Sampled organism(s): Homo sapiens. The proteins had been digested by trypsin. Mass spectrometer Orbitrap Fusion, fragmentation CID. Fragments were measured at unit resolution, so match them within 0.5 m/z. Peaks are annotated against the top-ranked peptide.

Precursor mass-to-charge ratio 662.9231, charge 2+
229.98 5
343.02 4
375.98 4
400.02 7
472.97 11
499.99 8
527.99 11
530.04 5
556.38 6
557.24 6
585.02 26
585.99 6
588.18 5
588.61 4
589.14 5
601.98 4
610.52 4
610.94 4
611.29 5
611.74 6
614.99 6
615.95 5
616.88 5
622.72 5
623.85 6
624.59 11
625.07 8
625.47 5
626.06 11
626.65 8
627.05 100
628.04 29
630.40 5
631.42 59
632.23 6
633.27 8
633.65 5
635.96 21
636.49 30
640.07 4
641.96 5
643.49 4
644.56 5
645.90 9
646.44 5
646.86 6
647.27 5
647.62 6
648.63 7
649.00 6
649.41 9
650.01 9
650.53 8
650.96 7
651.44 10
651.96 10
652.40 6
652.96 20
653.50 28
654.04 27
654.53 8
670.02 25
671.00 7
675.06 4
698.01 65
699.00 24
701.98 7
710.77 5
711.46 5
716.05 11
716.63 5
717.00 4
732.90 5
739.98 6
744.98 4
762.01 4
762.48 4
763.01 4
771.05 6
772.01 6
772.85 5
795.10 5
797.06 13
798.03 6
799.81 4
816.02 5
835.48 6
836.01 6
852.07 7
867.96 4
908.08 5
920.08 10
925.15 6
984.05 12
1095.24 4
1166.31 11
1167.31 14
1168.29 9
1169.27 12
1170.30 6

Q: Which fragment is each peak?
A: {"375.98": "y(1)", "400.02": "b(2)", "472.97": "y(2)", "499.99": "a(3)", "527.99": "b(3)", "530.04": "y(3)", "585.02": "b(4)", "585.99": "b(4) iso1", "627.05": "y(4)", "628.04": "y(4) iso1", "653.50": "precursor-H2O++", "698.01": "b(5)", "699.00": "b(5) iso1", "795.10": "b(6)", "797.06": "y(6)", "798.03": "y(6) iso1", "852.07": "b(7)"}

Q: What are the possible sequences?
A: [+229.1629]-GLQGLPGPK[+229.1629]
Confidence: fairly high, 95%

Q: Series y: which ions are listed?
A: y1, y2, y3, y4 and y6.

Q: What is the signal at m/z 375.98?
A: Assignment for m/z 375.98: y(1), i.e. the last residue (K), charge 1+.